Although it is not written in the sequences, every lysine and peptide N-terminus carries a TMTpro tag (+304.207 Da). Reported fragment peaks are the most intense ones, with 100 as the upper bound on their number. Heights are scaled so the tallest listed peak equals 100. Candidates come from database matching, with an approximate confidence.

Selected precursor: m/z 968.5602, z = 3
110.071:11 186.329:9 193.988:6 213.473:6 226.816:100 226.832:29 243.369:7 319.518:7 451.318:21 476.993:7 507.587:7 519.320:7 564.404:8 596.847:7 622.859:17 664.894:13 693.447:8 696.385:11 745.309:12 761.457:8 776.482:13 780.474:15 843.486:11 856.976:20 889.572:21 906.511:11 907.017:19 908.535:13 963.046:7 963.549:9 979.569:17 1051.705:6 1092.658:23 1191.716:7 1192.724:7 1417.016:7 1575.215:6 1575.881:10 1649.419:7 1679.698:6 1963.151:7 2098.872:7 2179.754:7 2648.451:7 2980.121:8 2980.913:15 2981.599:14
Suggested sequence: SGLTLLTNSAEAIHVLAQSEIK
Match confidence: 0.99
PTMs: only the fixed ones
Formula: C116[13C]14H221N29[15N]4O40
Precursor mass error: -1.3 ppm
Bonds covered: 11 of 21
Precursor neutral mass: 2902.659 Da
Stretches of unproven order: S1-L5, T7-I13
Annotation: y1 +K 451.318; y2 +I 564.404; y3 +E 693.447; y4 +S 780.474; y5 +Q 908.535; y6 +A 979.569; y7 +L 1092.658; y8 +V 1191.716; y9^2+ +H 664.894; b5 776.482; b6 +L 889.572; b13 1575.881; b14^2+ +H 856.976; b15^2+ +V 906.511; b16^2+ +L 963.046; immonium H 110.071; b15^2+ M+1 907.017; b16^2+ M+1 963.549; y8 M+1 1192.724

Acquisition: Digested with trypsin. What were the spectra measured on? Orbitrap Fusion Lumos.